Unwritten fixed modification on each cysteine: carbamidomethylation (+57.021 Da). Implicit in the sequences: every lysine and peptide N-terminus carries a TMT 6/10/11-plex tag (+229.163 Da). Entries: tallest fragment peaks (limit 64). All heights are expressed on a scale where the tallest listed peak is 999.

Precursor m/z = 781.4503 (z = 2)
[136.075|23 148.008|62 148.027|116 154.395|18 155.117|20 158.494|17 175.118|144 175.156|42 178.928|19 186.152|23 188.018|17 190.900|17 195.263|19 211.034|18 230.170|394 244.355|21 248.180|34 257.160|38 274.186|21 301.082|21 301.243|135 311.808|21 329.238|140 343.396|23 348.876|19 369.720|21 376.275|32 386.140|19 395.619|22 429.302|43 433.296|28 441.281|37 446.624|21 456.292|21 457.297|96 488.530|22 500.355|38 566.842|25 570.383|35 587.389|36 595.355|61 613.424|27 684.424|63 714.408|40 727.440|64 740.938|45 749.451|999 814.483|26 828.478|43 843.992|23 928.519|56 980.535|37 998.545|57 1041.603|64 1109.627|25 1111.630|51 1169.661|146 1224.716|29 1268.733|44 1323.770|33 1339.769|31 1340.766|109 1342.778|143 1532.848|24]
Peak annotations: y1 = 175.118, y2 = 274.186, y4 = 500.355, y5 = 587.389, b1 = 329.238, b2 = 457.297, b3 = 570.383, b4 = 684.424, b6 = 828.478, y2-NH3 = 257.160, y7-CH4SO = 727.440, y9-CH4SO = 928.519, y10-CH4SO = 1041.603, y11-CH4SO = 1169.661, b8-CH4SO = 998.545, b9-CH4SO = 1111.630, b10-CH4SO = 1224.716, a1 = 301.243, a2 = 429.302, precursor-CH4SO++ = 749.451, cleaved tag = 230.170
Sequence: VQLNSGM(ox)SLIVR (0.99)
Modified residues: oxidation on M7; Molecular formula: C64[13C]4H121N18[15N]O20S; Calculated mass: 1560.8861 Da; Error: -0.0 ppm; Backbone bonds with an ion: 9 of 11; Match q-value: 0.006; Measured neutral mass: 1560.886 Da; Residues whose order the peaks leave open: S5-G6

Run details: Digestion of the proteins employed trypsin. Run on Orbitrap Fusion Lumos.